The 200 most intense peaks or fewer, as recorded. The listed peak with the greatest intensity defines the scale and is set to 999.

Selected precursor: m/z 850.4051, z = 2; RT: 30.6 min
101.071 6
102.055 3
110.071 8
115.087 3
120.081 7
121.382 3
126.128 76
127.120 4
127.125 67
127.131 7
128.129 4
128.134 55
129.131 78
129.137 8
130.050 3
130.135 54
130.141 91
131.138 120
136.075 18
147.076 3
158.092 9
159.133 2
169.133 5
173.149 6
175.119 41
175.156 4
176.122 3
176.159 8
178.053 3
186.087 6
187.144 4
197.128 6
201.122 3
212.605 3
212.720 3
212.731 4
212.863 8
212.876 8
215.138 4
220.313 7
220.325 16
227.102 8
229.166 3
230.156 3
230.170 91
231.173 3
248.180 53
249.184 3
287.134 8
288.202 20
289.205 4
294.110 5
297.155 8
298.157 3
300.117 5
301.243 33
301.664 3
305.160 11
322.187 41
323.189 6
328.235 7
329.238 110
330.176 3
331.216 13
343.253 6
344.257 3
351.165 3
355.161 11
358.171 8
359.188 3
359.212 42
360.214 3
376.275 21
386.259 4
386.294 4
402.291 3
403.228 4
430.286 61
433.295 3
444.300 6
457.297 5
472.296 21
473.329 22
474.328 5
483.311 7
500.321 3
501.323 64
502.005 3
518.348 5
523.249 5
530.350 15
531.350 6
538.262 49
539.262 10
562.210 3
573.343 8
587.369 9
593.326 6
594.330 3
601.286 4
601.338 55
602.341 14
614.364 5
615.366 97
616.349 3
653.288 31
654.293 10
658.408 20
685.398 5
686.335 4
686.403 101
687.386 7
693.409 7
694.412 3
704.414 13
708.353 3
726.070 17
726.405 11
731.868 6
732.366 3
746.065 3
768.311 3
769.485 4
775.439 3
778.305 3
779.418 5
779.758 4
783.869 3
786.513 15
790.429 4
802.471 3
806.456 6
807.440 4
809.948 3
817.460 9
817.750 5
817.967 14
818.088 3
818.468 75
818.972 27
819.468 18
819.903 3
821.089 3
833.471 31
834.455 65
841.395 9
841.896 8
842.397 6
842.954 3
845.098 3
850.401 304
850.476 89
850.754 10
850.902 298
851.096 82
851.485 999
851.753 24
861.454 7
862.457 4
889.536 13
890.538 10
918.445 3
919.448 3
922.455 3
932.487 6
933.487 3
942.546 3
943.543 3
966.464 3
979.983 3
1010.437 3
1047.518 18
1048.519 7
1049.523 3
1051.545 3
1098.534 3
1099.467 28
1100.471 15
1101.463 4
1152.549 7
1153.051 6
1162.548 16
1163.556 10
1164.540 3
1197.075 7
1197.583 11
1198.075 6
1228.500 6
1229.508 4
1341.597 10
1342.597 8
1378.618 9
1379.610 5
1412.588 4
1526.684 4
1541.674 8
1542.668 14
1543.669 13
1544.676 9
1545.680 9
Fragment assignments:
ion	m/z
imm. E	102.055
imm. F	120.081
reporter	126.128
reporter	127.120
reporter	127.125
reporter	127.131
reporter	128.129
reporter	128.134
reporter	129.131
reporter	129.137
reporter	130.135
reporter	130.141
reporter	131.138
imm. Y	136.075
y1-NH3	158.092
y1	175.119
y1 isotope	176.122
cleaved tag	230.170
cleaved tag isotope	231.173
y2-NH3	305.160
y2	322.187
y2 isotope	323.189
a1	331.216
b1	359.212
b1 isotope	360.214
a2	444.300
b2	472.296
y4	538.262
y4 isotope	539.262
PYADD internal	562.210
a3	573.343
b3	601.338
b3 isotope	602.341
y5	653.288
y5 isotope	654.293
y6	768.311
parent-H2O^2+	841.395
parent-H2O^2+ isotope	841.896
parent-H2O^2+ 2nd isotope	842.397
parent^2+	850.401
parent^2+ isotope	850.902
b5	861.454
b5 isotope	862.457
b6	932.487
b6 isotope	933.487
b7	1047.518
b7 isotope	1048.519
b7 2nd isotope	1049.523
y9	1099.467
y9 isotope	1100.471
b8	1162.548
b8 isotope	1163.556
y10	1228.500
y10 isotope	1229.508
y11	1341.597
y11 isotope	1342.597
b10	1378.618
b10 isotope	1379.610
Candidate: (tmt)-EIEPYADDSEFR
Assignment confidence: 0.99
PTMs: a TMT 6/10/11-plex tag on the N-terminus | Calculated monoisotopic mass: 1698.7940 Da | Precursor error: +1.0 ppm | Matched intensity: 41% | Cleavages seen: 9 of 11 | Protein: Alpha-1,4 glucan phosphorylase (DQK91_00720, A0A6P1ZKK9) | Taxon: Oceanidesulfovibrio marinus | Measured neutral mass: 1698.796 Da

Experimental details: The specimen is from Oceanidesulfovibrio marinus. Sample details: run type: fraction series; strain: CS1; material: cells. Peptides were generated by digestion with trypsin. The peptide ions were fragmented by HCD; the mass spectrometer was Q Exactive Plus.